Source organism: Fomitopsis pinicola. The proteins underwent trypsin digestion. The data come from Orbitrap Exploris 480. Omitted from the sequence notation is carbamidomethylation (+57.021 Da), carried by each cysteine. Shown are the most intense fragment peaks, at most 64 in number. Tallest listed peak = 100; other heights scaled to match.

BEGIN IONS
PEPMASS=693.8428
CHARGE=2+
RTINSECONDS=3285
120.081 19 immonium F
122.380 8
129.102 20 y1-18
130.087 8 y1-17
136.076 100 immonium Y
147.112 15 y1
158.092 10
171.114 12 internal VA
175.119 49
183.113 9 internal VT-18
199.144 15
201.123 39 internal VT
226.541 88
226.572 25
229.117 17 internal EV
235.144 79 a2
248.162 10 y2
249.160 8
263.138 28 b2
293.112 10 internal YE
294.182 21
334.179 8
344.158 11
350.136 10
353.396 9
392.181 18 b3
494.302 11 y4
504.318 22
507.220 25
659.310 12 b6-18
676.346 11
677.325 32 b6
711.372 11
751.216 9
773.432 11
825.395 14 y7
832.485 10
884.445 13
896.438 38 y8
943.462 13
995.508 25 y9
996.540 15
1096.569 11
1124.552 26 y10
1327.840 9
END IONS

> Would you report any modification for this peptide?
No, none to report.

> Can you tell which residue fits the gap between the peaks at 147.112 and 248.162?
They sit 101.050 apart, and that matches threonine (T) (residue mass 101.048).

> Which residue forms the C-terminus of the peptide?
K (lysine).

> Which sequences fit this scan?
#1 VYEVADTDFVTK | confident

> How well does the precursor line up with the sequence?
theoretical_mz=693.8430; error=-0.3 ppm.